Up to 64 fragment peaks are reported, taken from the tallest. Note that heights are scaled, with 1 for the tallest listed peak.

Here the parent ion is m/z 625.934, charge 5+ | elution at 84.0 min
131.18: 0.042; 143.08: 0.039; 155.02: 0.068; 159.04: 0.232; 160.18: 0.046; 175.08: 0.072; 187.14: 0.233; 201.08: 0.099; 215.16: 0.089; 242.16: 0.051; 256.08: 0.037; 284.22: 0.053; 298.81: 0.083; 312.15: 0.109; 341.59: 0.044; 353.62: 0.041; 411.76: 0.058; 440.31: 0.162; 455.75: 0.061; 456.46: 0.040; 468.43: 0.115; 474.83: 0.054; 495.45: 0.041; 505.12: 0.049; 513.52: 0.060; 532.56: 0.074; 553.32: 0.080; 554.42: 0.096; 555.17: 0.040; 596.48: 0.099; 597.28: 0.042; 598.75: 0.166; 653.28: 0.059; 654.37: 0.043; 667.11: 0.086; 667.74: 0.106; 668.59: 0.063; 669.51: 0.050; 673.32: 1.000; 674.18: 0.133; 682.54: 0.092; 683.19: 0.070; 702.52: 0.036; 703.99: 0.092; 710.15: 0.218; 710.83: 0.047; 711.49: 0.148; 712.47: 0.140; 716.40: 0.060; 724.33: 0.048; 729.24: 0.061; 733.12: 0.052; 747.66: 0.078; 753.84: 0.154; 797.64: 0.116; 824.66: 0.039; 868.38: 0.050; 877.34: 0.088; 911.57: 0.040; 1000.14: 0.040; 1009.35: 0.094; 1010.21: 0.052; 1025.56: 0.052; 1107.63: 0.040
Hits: {"TLWPGLAEIQPNRLDPEGIDIDELKHR": 0.99}
Modified residues: none
Chemical formula: C139H221N39O43
Theoretical neutral mass: 3124.6305 Da
Share of listed intensity explained: 45%
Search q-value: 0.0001
Precursor neutral mass: 3124.634 Da
Fragment ions:
- y(1), 175.08
- y(2), 312.15
- y(3), 440.31
- y(4), 553.32
- y(5), 682.54
- y(6), 797.64
- y(8), 1025.56
- y(17)^2, 1009.35
- y(17)^3, 673.32
- y(19)^3, 753.84
- b(2), 215.16
- b(8), 868.38
- a(2), 187.14
- y(12)^2 or a(7), 711.49
- Imm-W, 159.04

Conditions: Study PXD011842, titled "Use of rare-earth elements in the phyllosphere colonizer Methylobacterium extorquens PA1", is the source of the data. The sample was sourced from Methylorubrum extorquens PA1. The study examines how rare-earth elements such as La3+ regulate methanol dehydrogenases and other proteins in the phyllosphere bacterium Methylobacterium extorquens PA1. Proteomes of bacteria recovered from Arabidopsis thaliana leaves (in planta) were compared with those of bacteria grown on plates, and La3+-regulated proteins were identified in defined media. The protein sample was treated with trypsin for digestion. The peptide ions were fragmented by HCD; the mass spectrometer was Orbitrap Fusion. Fragment tolerance: 0.5 m/z.